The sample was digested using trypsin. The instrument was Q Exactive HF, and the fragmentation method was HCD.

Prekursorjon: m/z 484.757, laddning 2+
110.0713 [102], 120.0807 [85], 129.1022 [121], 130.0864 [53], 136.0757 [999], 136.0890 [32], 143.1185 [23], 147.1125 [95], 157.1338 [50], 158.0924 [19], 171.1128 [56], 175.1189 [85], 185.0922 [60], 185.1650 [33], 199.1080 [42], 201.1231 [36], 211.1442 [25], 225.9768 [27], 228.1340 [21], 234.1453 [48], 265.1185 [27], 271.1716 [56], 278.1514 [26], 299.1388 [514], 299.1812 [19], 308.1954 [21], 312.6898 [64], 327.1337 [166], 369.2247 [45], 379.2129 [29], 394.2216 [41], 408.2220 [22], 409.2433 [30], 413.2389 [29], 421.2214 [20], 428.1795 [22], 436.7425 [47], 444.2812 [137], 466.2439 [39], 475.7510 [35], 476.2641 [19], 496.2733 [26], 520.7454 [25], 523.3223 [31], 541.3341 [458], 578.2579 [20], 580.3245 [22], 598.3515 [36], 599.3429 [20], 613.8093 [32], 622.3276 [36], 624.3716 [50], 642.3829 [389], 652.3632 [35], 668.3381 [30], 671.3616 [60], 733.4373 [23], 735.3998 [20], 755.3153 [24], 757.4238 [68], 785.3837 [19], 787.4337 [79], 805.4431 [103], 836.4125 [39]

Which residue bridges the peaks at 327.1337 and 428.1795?
Delta = 101.0458; match: threonine (T) (residue mass 101.0477).

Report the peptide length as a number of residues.
The peptide is 8 residues long.

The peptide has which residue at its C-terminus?
Lysine [K].

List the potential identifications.
- YYTPPLSK - very strong, 99%

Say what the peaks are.
y1-H2O: 129.10
y1-NH3: 130.09
immonium Y: 136.08
y1: 147.11
TP-CO internal: 171.11
TP internal: 199.11
LS internal: 201.12
PL internal: 211.14
y2: 234.15
YT internal: 265.12
y5²⁺: 271.17
a2: 299.14
PPL internal: 308.20
y6-H2O²⁺: 312.69
b2: 327.13
y7-H2O²⁺: 394.22
TPPL internal: 409.24
b3: 428.18
y4: 444.28
p-H2O²⁺: 475.75
y5-H2O: 523.32
y5: 541.33
y6-H2O: 624.37
y6: 642.38
y7-H2O: 787.43
y7: 805.44

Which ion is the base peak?
At m/z 136.0757: immonium Y, corresponding to the immonium ion of tyrosine.